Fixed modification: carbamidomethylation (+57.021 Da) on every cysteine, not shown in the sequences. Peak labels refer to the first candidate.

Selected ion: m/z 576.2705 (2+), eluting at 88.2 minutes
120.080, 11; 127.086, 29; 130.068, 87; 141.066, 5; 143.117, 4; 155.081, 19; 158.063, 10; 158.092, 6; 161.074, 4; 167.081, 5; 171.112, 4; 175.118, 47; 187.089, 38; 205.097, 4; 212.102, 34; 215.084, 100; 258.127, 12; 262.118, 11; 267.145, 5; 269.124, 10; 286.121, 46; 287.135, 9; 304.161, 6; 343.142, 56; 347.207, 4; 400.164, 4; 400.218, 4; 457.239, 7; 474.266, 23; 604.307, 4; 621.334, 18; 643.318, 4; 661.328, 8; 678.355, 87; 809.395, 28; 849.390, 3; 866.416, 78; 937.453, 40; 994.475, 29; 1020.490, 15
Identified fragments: {"b2": 215.084, "y6": 678.355, "a1": 130.068, "y8": 866.416, "b4": 343.142, "y1": 175.118, "b3": 286.121, "y9": 937.453, "a2": 187.089, "y10": 994.475, "y7": 809.395, "y4": 474.266, "y5": 621.334, "a3": 258.127, "int GFG": 262.118, "F immonium": 120.080, "b1": 158.063, "y2-NH3": 287.135, "y6-NH3": 661.328, "y4-NH3": 457.239, "y1-NH3": 158.092, "y2": 304.161, "int GL": 171.112, "int GL-CO": 143.117, "int GF": 205.097, "y5-NH3": 604.307, "y3-NH3": 400.218, "y8-NH3": 849.390}
Leading candidate: (+26.02)-MGAGMGFGLER
Chance of being right: 0.90
Modifications: an acetaldehyde adduct on the N-terminus
Precursor mass error: +0.1 ppm
Bonds covered: 9 of 10
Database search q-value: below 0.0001
Protein: Heterogeneous nuclear ribonucleoprotein M (HNRNPM, P52272)
Organism: Homo sapiens
Residues whose order the peaks leave open: G8-L9

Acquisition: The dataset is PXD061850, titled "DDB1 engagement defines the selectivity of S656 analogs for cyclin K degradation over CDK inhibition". The biological material was derived from Homo sapiens. Sample details: strain: OCI-AML5; material: cells. The digestion used trypsin. Tandem mass spectra were obtained on Q Exactive HF by means of HCD fragmentation.